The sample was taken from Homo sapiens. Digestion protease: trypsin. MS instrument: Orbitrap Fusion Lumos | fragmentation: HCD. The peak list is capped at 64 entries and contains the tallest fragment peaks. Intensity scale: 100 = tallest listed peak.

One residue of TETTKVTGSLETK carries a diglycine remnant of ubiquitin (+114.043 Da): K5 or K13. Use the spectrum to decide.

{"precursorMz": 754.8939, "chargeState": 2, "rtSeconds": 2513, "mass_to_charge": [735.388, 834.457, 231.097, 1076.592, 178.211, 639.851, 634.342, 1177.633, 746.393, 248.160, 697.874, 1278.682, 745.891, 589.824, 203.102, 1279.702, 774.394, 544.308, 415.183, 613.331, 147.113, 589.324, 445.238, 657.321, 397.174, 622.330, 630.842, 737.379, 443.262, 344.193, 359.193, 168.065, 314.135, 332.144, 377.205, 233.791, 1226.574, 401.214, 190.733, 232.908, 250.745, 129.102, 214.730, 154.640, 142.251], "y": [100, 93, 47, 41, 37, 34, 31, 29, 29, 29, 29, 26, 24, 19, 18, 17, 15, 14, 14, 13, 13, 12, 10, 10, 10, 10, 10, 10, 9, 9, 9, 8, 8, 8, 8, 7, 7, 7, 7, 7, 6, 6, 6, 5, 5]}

Take y6 at 634.342, y7 at 735.388 and y8 at 834.457: this evidence fits K5 and not K13. It sits on K5: TETTK[GG]VTGSLETK.

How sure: 0.99
Labelled peaks: {"y1 +K": 147.113, "y2 +T": 248.160, "y3 +E": 377.205, "y6 +GSL": 634.342, "y7 +T": 735.388, "y8 +V": 834.457, "y9 +K[GG]": 1076.592, "y10 +T": 1177.633, "y10^2": 589.324, "y11 +T": 1278.682, "y11^2": 639.851, "b2 +TE": 231.097, "b3 +T": 332.144, "b6 +TK[GG]V": 774.394, "y1-18": 129.102, "y3-18": 359.193, "y11-18^2": 630.842, "b3-18": 314.135, "b4-18": 415.183, "b5-18": 657.321, "a2": 203.102, "precursor-18^2": 745.891, "internal TK[GG]": 344.193, "internal TK[GG]V": 443.262, "internal TTK[GG]": 445.238, "internal TTK[GG]V": 544.308, "precursor-18^2 M+1": 746.393}